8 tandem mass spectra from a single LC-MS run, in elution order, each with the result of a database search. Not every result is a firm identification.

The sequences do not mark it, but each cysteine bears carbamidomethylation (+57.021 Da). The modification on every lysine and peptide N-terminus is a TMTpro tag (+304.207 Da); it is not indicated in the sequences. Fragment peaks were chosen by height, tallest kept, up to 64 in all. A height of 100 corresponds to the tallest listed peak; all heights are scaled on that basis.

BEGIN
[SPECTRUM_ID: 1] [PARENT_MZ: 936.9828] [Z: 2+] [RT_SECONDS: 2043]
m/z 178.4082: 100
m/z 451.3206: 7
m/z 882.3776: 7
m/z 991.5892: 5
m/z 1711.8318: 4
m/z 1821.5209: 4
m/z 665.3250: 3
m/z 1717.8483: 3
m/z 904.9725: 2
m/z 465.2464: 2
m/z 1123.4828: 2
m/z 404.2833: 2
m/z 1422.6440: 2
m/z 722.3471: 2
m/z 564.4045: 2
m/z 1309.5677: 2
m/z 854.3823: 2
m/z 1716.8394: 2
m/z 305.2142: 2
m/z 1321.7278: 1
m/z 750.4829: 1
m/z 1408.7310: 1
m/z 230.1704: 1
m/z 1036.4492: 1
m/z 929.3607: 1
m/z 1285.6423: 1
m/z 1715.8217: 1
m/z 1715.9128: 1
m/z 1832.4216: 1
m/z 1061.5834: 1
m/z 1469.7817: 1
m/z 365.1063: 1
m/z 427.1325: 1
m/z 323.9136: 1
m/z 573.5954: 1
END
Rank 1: CAEGCPGSWIK
Probability correct: 0.99
Theoretical neutral mass: 1871.9519 Da
Error: -0.5 ppm
Matched intensity: 24%
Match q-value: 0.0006
Observed mass: 1871.951 Da
Matched peaks: 305.2142: whole tag, 451.3206: y1, 465.2464: b1, 564.4045: y2, 665.3250: b3, 722.3471: b4, 750.4829: y3, 854.3823: a5, 882.3776: b5, 991.5892: y6, 1036.4492: b7, 1123.4828: b8, 1309.5677: b9, 1408.7310: y10, 1422.6440: b10

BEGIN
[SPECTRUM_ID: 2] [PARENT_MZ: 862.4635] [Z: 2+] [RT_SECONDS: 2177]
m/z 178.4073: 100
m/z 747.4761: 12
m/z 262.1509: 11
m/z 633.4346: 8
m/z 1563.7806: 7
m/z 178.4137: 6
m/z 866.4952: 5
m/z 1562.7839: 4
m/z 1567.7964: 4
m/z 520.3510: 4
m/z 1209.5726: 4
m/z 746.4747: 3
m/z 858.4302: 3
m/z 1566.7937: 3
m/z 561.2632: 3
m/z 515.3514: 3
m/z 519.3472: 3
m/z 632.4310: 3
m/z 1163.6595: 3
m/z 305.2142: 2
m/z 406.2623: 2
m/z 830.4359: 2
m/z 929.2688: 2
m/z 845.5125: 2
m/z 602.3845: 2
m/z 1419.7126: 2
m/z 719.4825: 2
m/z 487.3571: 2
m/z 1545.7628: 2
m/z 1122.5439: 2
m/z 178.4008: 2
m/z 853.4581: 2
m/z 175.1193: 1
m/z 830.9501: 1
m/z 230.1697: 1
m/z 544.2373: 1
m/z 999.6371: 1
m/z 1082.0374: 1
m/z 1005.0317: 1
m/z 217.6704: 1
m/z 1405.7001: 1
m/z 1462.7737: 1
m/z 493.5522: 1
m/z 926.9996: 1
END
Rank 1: PISYTPSIPSDSR
Probability correct: 0.99
Theoretical neutral mass: 1722.9113 Da
Error: +0.7 ppm
Matched intensity: 19%
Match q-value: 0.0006
Observed mass: 1722.912 Da
Matched peaks: 175.1193: y1, 262.1509: y2, 305.2142: whole tag, 487.3571: a2, 515.3514: b2, 544.2373: y5-NH3, 561.2632: y5, 602.3845: b3, 853.4581: precursor-H2O++, 858.4302: y8, 866.4952: b5, 1122.5439: y10, 1163.6595: b8, 1209.5726: y11, 1462.7737: b11

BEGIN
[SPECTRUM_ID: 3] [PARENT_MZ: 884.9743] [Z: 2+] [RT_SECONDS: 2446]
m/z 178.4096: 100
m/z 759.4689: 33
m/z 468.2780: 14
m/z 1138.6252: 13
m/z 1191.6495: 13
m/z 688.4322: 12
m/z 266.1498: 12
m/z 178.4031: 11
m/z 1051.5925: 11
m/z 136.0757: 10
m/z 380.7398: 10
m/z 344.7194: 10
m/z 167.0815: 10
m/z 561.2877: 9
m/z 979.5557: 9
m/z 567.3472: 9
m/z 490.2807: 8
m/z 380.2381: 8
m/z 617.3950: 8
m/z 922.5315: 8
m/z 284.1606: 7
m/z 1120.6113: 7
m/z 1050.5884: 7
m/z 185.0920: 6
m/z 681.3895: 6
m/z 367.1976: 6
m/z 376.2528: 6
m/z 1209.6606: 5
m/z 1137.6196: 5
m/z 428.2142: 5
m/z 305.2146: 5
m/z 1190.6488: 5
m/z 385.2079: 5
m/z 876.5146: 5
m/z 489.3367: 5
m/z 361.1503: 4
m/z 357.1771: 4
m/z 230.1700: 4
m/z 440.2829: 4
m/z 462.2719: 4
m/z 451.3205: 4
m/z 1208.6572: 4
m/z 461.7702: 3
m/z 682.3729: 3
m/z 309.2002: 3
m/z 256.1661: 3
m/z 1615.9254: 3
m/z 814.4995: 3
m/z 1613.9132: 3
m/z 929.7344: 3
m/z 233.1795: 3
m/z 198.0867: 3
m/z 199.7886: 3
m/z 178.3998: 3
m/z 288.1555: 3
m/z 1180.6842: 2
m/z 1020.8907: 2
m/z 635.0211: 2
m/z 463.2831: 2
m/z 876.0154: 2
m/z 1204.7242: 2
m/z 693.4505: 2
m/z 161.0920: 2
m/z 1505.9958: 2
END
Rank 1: ALQAAYGASAPSVTSA
Probability correct: 0.99
Theoretical neutral mass: 1767.9328 Da
Error: +0.7 ppm
Matched intensity: 32%
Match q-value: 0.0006
Observed mass: 1767.934 Da
Matched peaks: 136.0757: Y immonium, 266.1498: internal PSV-H2O, 284.1606: internal PSV, 288.1555: internal SVT, 305.2146: whole tag, 376.2528: b1, 385.2079: internal PSVT, 489.3367: b2, 561.2877: y6, 617.3950: b3, 688.4322: b4, 759.4689: b5, 922.5315: b6, 979.5557: b7, 1050.5884: b8, 1137.6196: b9, 1190.6488: b10-H2O, 1208.6572: b10, 1209.6606: b10 iso1

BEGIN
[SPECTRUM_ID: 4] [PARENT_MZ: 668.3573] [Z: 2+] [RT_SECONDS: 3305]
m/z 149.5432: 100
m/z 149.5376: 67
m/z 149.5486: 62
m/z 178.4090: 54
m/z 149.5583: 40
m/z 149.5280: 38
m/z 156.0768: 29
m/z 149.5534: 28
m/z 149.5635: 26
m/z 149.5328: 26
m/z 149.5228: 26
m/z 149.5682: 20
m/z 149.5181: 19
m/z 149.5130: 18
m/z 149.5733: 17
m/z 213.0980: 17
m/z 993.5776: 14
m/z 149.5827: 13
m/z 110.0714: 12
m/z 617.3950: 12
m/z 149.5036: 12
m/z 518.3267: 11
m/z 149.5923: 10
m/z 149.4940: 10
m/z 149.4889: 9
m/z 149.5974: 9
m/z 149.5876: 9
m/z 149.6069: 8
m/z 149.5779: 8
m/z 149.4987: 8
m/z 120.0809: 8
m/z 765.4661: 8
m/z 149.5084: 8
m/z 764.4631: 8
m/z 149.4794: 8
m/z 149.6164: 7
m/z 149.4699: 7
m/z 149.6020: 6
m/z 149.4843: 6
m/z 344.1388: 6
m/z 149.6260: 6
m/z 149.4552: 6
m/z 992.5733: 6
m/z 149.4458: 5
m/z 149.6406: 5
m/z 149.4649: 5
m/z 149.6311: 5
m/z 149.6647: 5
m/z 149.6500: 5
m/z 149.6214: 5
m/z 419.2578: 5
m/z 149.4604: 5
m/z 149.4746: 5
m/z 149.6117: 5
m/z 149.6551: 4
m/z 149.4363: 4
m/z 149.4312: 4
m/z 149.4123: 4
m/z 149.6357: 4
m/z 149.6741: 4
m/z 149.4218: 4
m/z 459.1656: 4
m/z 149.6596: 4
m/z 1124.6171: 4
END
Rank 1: NVVFIDMGH
Probability correct: 0.90
Theoretical neutral mass: 1334.6977 Da
Error: +1.7 ppm
Matched intensity: 13%
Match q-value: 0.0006
Observed mass: 1334.700 Da
Matched peaks: 110.0714: H immonium, 120.0809: F immonium, 156.0768: y1, 213.0980: y2, 344.1388: y3, 419.2578: b1, 459.1656: y4, 518.3267: b2, 617.3950: b3, 764.4631: b4, 992.5733: b6

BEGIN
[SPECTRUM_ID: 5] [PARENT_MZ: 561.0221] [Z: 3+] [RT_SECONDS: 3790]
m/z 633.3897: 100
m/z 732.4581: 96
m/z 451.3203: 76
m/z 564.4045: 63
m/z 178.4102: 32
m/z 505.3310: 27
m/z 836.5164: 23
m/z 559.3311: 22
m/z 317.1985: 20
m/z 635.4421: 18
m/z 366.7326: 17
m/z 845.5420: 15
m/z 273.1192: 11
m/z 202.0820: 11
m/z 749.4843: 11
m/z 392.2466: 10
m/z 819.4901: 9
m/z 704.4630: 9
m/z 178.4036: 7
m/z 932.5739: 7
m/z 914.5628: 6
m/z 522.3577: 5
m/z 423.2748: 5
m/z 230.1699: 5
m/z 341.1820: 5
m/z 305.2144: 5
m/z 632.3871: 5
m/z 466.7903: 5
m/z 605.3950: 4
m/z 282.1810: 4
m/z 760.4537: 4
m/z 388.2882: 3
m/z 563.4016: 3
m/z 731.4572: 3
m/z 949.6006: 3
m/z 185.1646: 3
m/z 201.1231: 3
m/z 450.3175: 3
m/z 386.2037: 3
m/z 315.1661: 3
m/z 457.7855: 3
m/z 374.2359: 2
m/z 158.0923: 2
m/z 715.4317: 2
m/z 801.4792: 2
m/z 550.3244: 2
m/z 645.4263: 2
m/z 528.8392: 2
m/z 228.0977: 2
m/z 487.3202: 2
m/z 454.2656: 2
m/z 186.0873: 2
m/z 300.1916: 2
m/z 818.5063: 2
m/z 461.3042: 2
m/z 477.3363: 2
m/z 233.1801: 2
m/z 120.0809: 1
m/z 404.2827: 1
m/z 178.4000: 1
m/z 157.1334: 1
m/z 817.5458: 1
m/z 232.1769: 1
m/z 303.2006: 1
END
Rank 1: SIQVISNALK
Probability correct: 0.99
Theoretical neutral mass: 1680.0431 Da
Error: +0.8 ppm
Matched intensity: 78%
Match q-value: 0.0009
Observed mass: 1680.044 Da
Matched peaks: 158.0923: internal NA-CO, 186.0873: internal NA, 201.1231: internal IS, 202.0820: internal SN, 273.1192: internal SNA, 282.1810: internal VIS-H2O, 300.1916: internal VIS, 305.2144: whole tag, 315.1661: internal ISN, 366.7326: y4-NH3++, 386.2037: internal ISNA, 392.2466: b1, 451.3203: y1, 466.7903: y6-NH3++, 477.3363: a2, 487.3202: b2-H2O, 505.3310: b2, 564.4045: y2, 605.3950: a3, 633.3897: b3, 635.4421: y3, 704.4630: a4, 715.4317: b4-NH3, 732.4581: b4, 749.4843: y4, 817.5458: a5, 818.5063: y5-H2O, 819.4901: y5-NH3, 836.5164: y5, 845.5420: b5, 914.5628: b6-H2O, 932.5739: b6, 949.6006: y6

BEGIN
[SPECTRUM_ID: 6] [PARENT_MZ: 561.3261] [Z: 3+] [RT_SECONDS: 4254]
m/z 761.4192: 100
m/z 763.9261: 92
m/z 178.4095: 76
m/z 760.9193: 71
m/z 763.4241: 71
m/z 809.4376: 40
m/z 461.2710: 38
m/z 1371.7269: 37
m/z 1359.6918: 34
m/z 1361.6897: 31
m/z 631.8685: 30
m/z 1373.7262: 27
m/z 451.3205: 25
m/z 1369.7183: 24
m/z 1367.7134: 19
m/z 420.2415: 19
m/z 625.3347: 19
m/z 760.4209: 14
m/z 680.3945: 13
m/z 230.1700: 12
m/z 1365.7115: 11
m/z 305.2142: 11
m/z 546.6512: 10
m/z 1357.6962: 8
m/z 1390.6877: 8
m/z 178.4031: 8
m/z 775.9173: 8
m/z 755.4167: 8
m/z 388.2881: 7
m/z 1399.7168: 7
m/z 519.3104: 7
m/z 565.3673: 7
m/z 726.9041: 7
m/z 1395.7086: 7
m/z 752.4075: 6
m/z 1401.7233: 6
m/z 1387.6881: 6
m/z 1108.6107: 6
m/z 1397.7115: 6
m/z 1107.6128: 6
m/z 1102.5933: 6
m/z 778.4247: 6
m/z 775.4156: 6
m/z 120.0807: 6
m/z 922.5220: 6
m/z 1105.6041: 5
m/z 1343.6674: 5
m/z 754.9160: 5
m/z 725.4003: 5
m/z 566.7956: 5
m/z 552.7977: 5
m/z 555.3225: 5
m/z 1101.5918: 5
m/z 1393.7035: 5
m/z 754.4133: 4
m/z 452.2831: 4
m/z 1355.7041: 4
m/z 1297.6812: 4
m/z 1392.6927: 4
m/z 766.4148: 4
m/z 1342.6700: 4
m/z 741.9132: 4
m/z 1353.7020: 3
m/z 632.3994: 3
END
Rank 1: not identified
Observed mass: 1680.956 Da

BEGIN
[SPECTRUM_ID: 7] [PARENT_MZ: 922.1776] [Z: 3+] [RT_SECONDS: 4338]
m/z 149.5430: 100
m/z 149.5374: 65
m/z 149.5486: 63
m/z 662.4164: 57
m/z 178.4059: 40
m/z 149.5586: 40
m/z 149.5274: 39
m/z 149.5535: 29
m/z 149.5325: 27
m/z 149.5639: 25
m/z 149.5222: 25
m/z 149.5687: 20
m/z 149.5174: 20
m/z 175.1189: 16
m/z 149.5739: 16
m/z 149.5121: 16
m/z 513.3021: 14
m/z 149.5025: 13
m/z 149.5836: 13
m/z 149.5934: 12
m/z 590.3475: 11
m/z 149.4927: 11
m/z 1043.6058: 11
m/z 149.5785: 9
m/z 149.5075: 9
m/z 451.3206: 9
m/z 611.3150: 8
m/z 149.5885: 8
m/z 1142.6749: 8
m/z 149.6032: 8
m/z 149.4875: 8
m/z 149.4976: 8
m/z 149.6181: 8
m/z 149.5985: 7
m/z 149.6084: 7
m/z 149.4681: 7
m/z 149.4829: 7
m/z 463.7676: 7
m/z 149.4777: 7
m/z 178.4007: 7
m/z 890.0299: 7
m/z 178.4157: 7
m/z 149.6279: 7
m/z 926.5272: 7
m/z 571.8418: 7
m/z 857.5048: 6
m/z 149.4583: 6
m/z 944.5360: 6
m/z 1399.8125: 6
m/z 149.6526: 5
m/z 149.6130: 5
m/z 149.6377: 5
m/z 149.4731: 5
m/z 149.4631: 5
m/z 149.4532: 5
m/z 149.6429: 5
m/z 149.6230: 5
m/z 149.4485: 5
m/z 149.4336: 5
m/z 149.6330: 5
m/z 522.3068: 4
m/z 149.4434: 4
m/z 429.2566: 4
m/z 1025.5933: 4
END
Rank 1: PSTPGLSVVSGISATSEDIPNK
Probability correct: 0.90
Theoretical neutral mass: 2763.5151 Da
Error: -1.5 ppm
Matched intensity: 13%
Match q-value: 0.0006
Observed mass: 2763.511 Da
Matched peaks: 451.3206: y1, 590.3475: b3, 662.4164: y3, 857.5048: b6, 926.5272: b7-H2O, 944.5360: b7, 1025.5933: b8-H2O, 1043.6058: b8, 1142.6749: b9, 1399.8125: b12

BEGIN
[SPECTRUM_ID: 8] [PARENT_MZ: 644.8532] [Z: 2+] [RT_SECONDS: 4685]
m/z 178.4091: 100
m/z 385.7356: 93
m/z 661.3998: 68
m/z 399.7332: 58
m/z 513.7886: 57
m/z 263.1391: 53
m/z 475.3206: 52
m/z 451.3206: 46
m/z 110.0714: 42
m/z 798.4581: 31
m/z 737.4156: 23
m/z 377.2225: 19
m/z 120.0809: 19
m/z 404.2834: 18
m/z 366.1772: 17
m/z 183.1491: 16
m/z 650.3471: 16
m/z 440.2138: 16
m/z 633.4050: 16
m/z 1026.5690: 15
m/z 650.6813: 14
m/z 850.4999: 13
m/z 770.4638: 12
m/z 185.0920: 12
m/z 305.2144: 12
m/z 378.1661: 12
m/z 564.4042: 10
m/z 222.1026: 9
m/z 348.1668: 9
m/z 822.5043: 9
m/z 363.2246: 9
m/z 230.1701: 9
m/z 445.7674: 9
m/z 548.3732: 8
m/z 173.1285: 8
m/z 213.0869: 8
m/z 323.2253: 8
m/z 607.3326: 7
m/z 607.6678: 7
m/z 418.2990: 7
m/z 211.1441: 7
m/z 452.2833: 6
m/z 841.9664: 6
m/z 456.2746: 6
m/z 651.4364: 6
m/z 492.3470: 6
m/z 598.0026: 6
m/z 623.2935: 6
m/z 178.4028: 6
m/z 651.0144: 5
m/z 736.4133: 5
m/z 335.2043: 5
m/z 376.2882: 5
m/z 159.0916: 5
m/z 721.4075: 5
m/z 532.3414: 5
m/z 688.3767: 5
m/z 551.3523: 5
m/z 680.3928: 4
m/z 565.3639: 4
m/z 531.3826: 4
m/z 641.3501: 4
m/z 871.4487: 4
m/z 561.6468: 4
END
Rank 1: VAWHIDPF
Probability correct: 0.98
Theoretical neutral mass: 1287.6936 Da
Error: -1.4 ppm
Matched intensity: 47%
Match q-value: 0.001
Observed mass: 1287.692 Da
Matched peaks: 110.0714: H immonium, 120.0809: F immonium, 159.0916: W immonium, 185.0920: internal DP-CO, 213.0869: internal DP, 263.1391: y2, 305.2144: whole tag, 366.1772: internal HID, 376.2882: a1, 378.1661: y3, 399.7332: b4++, 404.2834: b1, 456.2746: b5++, 475.3206: b2, 513.7886: b6++, 633.4050: a3, 661.3998: b3, 770.4638: a4, 798.4581: b4, 1026.5690: b6

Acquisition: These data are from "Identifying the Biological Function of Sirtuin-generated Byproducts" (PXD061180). Species: Homo sapiens. Digestion: trypsin. Instrument = Orbitrap Fusion Lumos; fragmentation = HCD.